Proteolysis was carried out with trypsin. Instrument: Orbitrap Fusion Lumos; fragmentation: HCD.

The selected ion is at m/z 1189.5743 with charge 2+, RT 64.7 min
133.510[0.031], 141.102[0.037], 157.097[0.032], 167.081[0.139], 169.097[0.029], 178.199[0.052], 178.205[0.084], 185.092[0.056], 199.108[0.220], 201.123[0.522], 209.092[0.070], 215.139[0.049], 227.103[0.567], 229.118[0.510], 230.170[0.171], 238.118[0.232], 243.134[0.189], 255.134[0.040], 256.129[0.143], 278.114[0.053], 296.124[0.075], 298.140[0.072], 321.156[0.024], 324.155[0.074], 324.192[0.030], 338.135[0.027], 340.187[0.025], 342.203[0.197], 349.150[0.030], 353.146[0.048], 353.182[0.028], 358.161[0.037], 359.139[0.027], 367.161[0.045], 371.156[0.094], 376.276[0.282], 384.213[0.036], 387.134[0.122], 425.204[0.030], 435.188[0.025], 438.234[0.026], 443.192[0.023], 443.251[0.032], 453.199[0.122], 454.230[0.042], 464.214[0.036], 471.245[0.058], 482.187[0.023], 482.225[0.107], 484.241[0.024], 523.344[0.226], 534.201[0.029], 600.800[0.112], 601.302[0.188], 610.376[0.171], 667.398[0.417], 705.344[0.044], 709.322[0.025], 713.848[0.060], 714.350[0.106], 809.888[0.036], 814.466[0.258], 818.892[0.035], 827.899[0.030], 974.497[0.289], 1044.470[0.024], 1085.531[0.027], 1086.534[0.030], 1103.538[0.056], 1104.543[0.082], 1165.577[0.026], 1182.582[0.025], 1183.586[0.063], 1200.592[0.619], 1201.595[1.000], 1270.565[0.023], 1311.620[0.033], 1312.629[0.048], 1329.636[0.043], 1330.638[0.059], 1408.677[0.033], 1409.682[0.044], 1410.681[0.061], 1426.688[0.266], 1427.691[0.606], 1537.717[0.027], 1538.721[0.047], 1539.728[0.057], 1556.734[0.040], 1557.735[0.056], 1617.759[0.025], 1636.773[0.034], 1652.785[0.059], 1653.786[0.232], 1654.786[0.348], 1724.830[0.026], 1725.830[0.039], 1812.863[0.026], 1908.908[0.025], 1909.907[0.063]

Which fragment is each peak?
376.276 is y1 | 523.344 is y2 | 610.376 is y3 | 667.398 is y4 | 814.466 is y5 | 974.497 is y6 | 1103.538 is y7 | 1200.592 is y8 | 1329.636 is y9 | 1426.688 is y10 | 713.848 is y10²⁺ | 1652.785 is y12 | 229.118 is b2 | 342.203 is b3 | 471.245 is b4 | 1085.531 is y7-H2O | 1182.582 is y8-H2O | 1311.620 is y9-H2O | 1408.677 is y10-H2O | 1537.717 is y11-H2O | 324.192 is b3-H2O | 201.123 is a2 | 443.251 is a4 | 238.118 is int. PSA-H2O | 256.129 is int. PSA | 298.140 is int. APE | 324.155 is int. PEP | 340.187 is int. LEP | 353.182 is int. PSAP | 387.134 is int. PEC[Carbamidomethyl] | 453.199 is int. PEPE | 482.225 is int. PSAPE | 534.201 is int. PEC[Carbamidomethyl]F | 230.170 is tag ion | 1086.534 is y7-H2O iso1 | 1312.629 is y9-H2O iso1 | 1330.638 is y9 iso1 | 1409.682 is y10-H2O iso1 | 1410.681 is y10-H2O iso2 | 1538.721 is y11-H2O iso1 | 1539.728 is y11-H2O iso2

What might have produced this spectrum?
#1 DILEPSAPEPEPEC[Carbamidomethyl]FGSFK[TMT6plex] (confident, 99%)

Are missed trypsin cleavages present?
Missed cleavages: none.

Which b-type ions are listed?
b2, b3 and b4.

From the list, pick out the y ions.
y1, y2, y3, y4, y5, y6, y7, y8, y9, y10 and y12.

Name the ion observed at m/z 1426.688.
The peak at m/z 1426.688 is assigned to y10, which represents the last 10 residues (PEPECFGSFK), charge 1+.